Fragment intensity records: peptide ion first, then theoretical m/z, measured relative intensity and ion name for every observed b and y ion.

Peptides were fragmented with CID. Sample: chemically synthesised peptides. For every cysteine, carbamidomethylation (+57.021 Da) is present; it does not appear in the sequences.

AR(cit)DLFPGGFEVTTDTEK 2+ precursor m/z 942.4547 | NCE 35
344.1565	2	b3
377.2031	1	y3
457.2405	2	b4
593.2777	1	y5
604.3090	6	b5
640.8039	2	y12²⁺
694.3254	5	y6
714.3381	2	y13²⁺
793.3938	2	y7
922.4364	3	y8
1069.5048	2	y9
1126.5262	3	y10
1183.5477	3	y11
1190.5841	3	b11
1280.6005	100	y12
1427.6689	11	y13
1540.7529	2	y14
1655.7799	4	y15

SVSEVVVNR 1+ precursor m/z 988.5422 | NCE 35
289.1619	1	y2
388.2303	4	y3
403.1823	7	b4
487.2987	11	y4
502.2508	20	b5
586.3671	100	y5
601.3192	16	b6
700.3876	5	b7
715.4097	9	y6
802.4418	8	y7
814.4305	1	b8
901.5101	3	y8

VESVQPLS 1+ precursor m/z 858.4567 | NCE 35
316.1867	25	y3
415.2187	7	b4
444.2453	32	y4
543.3137	100	y5
630.3457	11	y6
640.3301	8	b6
753.4141	75	b7

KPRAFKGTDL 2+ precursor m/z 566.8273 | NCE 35
226.1550	2	b2
247.1288	4	y2
364.7319	6	b6²⁺
382.2561	2	b3
393.2427	3	b7²⁺
405.1980	2	y4
443.7665	18	b8²⁺
453.2932	3	b4
454.2534	4	y8²⁺
501.2800	100	b9²⁺
502.7798	12	y9²⁺
533.2930	4	y5
600.3616	6	b5
728.4566	17	b6
751.3985	3	y7
785.4781	3	b7
907.4996	3	y8
1004.5524	5	y9

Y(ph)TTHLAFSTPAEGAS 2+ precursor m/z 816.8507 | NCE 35
345.0846	3	b2
363.1510	6	y4
531.2409	100	y6
583.1912	2	b4
632.2886	33	y7
635.7788	4	b11²⁺
644.8120	1	y13²⁺
695.3359	3	y14²⁺
696.2753	6	b5
700.3001	13	b12²⁺
719.3206	33	y8
728.8109	23	b13²⁺
764.3294	92	b14²⁺
767.3124	32	b6
866.3890	22	y9
914.3808	59	b7
937.4261	4	y10
1001.4128	22	b8
1050.5103	2	y11
1102.4604	32	b9
1187.5691	1	y12
1270.5504	23	b11
1399.5930	28	b12
1456.6144	4	b13

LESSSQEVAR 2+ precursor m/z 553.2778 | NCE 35
175.1190	2	y1
243.1339	29	b2
246.1561	7	y2
330.1660	5	b3
345.2245	6	y3
417.1980	1	b4
432.2145	6	y8²⁺
474.2671	8	y4
496.7358	2	y9²⁺
504.2300	2	b5
602.3256	9	y5
632.2886	2	b6
689.3577	13	y6
761.3312	2	b7
776.3897	14	y7
860.3996	4	b8
863.4218	100	y8
931.4367	3	b9
992.4644	2	y9

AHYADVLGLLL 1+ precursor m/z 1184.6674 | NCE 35
558.2307	3	b5
657.2991	10	b6
742.4709	2	y7
770.3832	17	b7
827.4046	12	b8
940.4887	79	b9
1053.5728	100	b10

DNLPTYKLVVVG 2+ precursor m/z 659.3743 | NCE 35
230.0771	3	b2
274.1761	2	y3
343.1612	4	b3
440.2140	2	b4
488.2973	2	y9²⁺
522.7899	6	b9²⁺
541.2617	1	b5
544.8394	3	y10²⁺
572.3240	64	b10²⁺
614.4236	4	y6
621.8583	100	b11²⁺
704.3250	3	b6
945.5040	2	b8
975.5873	15	y9
1044.5724	13	b9
1143.6409	27	b10